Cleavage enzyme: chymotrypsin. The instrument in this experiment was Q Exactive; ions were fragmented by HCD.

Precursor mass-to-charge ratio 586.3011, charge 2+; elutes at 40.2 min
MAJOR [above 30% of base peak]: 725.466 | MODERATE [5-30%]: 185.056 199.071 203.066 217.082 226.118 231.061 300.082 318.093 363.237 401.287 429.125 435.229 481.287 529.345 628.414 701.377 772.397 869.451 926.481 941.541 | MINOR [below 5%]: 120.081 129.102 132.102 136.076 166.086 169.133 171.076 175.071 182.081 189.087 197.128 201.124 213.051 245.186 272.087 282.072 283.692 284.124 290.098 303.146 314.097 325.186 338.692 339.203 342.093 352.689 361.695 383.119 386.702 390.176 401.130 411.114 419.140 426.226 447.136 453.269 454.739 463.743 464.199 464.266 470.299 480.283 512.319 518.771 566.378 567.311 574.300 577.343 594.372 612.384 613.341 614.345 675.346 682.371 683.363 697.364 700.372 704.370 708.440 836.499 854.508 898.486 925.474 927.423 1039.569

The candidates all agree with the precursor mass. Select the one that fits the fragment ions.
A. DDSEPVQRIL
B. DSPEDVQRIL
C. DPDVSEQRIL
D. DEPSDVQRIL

DDSEPVQRIL (A).

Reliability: almost certain, 99%
Ions assigned: 132.10 y1, 245.19 y2, 401.29 y3, 529.35 y4, 628.41 y5, 725.47 y6, 363.24 y6^2+, 854.51 y7, 941.54 y8, 231.06 b2, 318.09 b3, 447.14 b4, 927.42 b8, 512.32 y4-NH3, 708.44 y6-NH3, 836.50 y7-H2O, 213.05 b2-H2O, 300.08 b3-H2O, 429.13 b4-H2O, 203.07 a2, 290.10 a3, 419.14 a4, 169.13 internal PV-CO, 189.09 internal SE-CO, 197.13 internal PV, 199.07 internal SE-H2O, 217.08 internal SE, 325.19 internal PVQ, 481.29 internal PVQR, 594.37 internal PVQRI
Probable co-eluting peptide: DSVPPTAISHF/2 at m/z 585.79, with 166.09 y1, 303.15 y2, 390.18 y3, 574.30 y5, 675.35 y6, 772.40 y7, 869.45 y8